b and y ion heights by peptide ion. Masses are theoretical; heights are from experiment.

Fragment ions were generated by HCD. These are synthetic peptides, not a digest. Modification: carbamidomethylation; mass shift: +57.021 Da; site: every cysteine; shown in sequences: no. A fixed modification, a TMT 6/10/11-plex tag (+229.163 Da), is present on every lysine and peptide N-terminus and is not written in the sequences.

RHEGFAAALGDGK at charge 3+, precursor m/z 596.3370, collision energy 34
- 303.176=1 (y4^2+)
- 326.690=6 (b3^2+)
- 355.201=3 (b4^2+)
- 359.718=4 (y5^2+)
- 376.276=10 (y1)
- 386.271=3 (b1)
- 395.237=1 (y6^2+)
- 428.735=11 (b5^2+)
- 433.297=57 (y2)
- 464.254=36 (b6^2+)
- 499.772=73 (b7^2+)
- 535.291=100 (b8^2+)
- 548.324=19 (y3)
- 591.833=37 (b9^2+)
- 605.346=90 (y4)
- 620.343=10 (b10^2+)
- 652.373=2 (b3)
- 677.857=24 (b11^2+)
- 701.370=2 (y12^2+)
- 706.368=3 (b12^2+)
- 709.394=2 (b4)
- 718.430=23 (y5)
- 789.467=14 (y6)
- 856.463=2 (b5)
- 860.504=7 (y7)
- 927.500=3 (b6)
- 931.541=1 (y8)
- 998.537=5 (b7)
- 1069.574=9 (b8)

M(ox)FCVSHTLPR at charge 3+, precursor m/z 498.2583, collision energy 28
- 175.119=20 (y1)
- 272.172=15 (y2)
- 312.185=46 (y5^2+)
- 355.701=29 (y6^2+)
- 377.206=5 (b1)
- 385.256=22 (y3)
- 405.235=4 (y7^2+)
- 485.250=3 (y8^2+)
- 486.303=100 (y4)
- 504.236=17 (b6^2+)
- 524.274=17 (b2)
- 554.759=15 (b7^2+)
- 558.785=3 (y9^2+)
- 611.302=6 (b8^2+)
- 623.362=46 (y5)
- 684.305=25 (b3)
- 710.394=38 (y6)
- 783.373=13 (b4)
- 809.463=7 (y7)
- 870.405=16 (b5)

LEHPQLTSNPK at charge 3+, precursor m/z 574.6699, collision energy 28
- 237.168=6 (y2^2+)
- 294.189=3 (y3^2+)
- 305.182=5 (b3^2+)
- 343.254=2 (b1)
- 353.708=3 (b4^2+)
- 376.276=9 (y1)
- 388.229=1 (y5^2+)
- 417.737=83 (b5^2+)
- 444.771=1 (y6^2+)
- 472.297=13 (b2)
- 473.328=100 (y2)
- 474.279=53 (b6^2+)
- 508.801=2 (y7^2+)
- 524.803=26 (b7^2+)
- 557.327=81 (y8^2+)
- 568.319=17 (b8^2+)
- 587.371=24 (y3)
- 609.356=96 (b3)
- 625.341=30 (b9^2+)
- 674.403=32 (y4)
- 775.451=33 (y5)
- 834.467=2 (b5)
- 888.535=17 (y6)
- 947.551=1 (b6)
- 1016.594=1 (y7)

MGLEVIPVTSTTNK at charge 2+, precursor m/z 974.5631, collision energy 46
- 361.211=32 (b1)
- 376.276=19 (y1)
- 418.232=52 (b2)
- 490.319=10 (y2)
- 531.316=46 (b3)
- 591.366=6 (y3)
- 660.359=100 (b4)
- 692.414=3 (y4)
- 759.427=18 (b5)
- 779.446=2 (y5)
- 872.511=3 (b6)
- 880.494=2 (y6)
- 1076.615=2 (y8)

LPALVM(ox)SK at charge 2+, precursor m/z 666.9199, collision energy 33
- 343.254=100 (b1)
- 376.276=10 (y1)
- 463.308=10 (y2)
- 495.796=20 (y7^2+)
- 511.344=7 (b3)
- 610.343=10 (y3)
- 624.428=10 (b4)
- 709.412=7 (y4)
- 723.497=10 (b5)
- 990.586=40 (y7)

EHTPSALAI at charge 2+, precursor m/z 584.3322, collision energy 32
- 132.102=4 (y1)
- 203.139=10 (y2)
- 359.213=1 (b1)
- 391.206=29 (b5^2+)
- 426.724=100 (b6^2+)
- 483.266=52 (b7^2+)
- 496.272=6 (b2)
- 518.785=19 (b8^2+)
- 571.345=2 (y6)
- 597.319=22 (b3)
- 781.404=2 (b5)
- 852.441=13 (b6)
- 965.525=4 (b7)
- 1036.562=2 (b8)

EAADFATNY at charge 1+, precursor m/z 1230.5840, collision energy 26
- 359.213=13 (b1)
- 430.250=14 (b2)
- 501.287=20 (b3)
- 616.314=100 (b4)
- 763.382=57 (b5)
- 834.419=74 (b6)
- 872.378=2 (y8)
- 935.467=48 (b7)
- 1049.510=68 (b8)

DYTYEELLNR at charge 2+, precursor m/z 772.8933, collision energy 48
- 175.119=65 (y1)
- 289.162=12 (y2)
- 345.197=100 (b1)
- 402.246=7 (y3)
- 508.260=33 (b2)
- 515.330=13 (y4)
- 609.308=46 (b3)
- 644.373=7 (y5)
- 772.371=20 (b4)
- 901.414=25 (b5)
- 936.479=2 (y7)
- 1030.457=9 (b6)
- 1037.526=1 (y8)
- 1200.589=2 (y9)

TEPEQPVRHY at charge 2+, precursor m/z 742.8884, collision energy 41
- 319.140=31 (y2)
- 331.218=33 (b1)
- 460.260=95 (b2)
- 583.822=34 (b8^2+)
- 671.362=22 (y5)
- 686.356=44 (b4)
- 799.421=21 (y6)
- 814.414=67 (b5)
- 1010.536=13 (b7)
- 1025.516=100 (y8)
- 1154.559=15 (y9)

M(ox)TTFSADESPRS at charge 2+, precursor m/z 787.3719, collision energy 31
- 262.151=1 (y2)
- 359.204=13 (y3)
- 377.206=13 (b1)
- 446.236=42 (y4)
- 478.253=4 (b2)
- 575.278=100 (y5)
- 579.301=4 (b3)
- 690.305=4 (y6)
- 726.369=4 (b4)
- 734.851=13 (b11^2+)
- 761.342=6 (y7)
- 813.401=3 (b5)
- 848.374=7 (y8)
- 884.439=4 (b6)
- 995.443=8 (y9)
- 999.465=33 (b7)
- 1096.491=19 (y10)
- 1128.508=11 (b8)
- 1197.538=17 (y11)
- 1215.540=8 (b9)

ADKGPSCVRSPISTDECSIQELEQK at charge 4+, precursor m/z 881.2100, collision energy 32
- 252.671=2 (y2^2+)
- 301.207=3 (b1)
- 317.192=2 (y3^2+)
- 373.734=2 (y4^2+)
- 376.276=64 (y1)
- 387.250=2 (b3^2+)
- 415.760=3 (b4^2+)
- 416.234=16 (b2)
- 464.287=1 (b5^2+)
- 502.285=5 (y6^2+)
- 504.334=79 (y2)
- 576.327=3 (b12^3+)
- 587.818=2 (b7^2+)
- 633.377=100 (y3)
- 637.352=2 (b8^2+)
- 639.021=2 (b14^3+)
- 677.363=46 (b15^3+)
- 715.403=7 (b9^2+)
- 720.377=28 (b16^3+)
- 746.461=72 (y4)
- 758.919=3 (b10^2+)
- 773.721=46 (b17^3+)
- 802.731=74 (b18^3+)
- 840.426=30 (b19^3+)
- 863.987=11 (b12^2+)
- 875.504=66 (y5)
- 883.112=70 (b20^3+)
- 907.503=6 (b13^2+)
- 917.116=5 (y22^3+)
- 926.126=62 (b21^3+)
- 958.027=3 (b14^2+)
- 963.821=10 (b22^3+)
- 1003.562=52 (y6)
- 1006.835=9 (b23^3+)
- 1015.541=35 (b15^2+)
- 1049.521=3 (b24^3+)
- 1080.062=26 (b16^2+)
- 1116.646=7 (y7)
- 1160.077=13 (b17^2+)
- 1203.593=46 (b18^2+)
- 1260.135=29 (b19^2+)
- 1324.165=9 (b20^2+)
- 1375.170=3 (y22^2+)
- 1388.686=10 (b21^2+)
- 1492.751=3 (y10)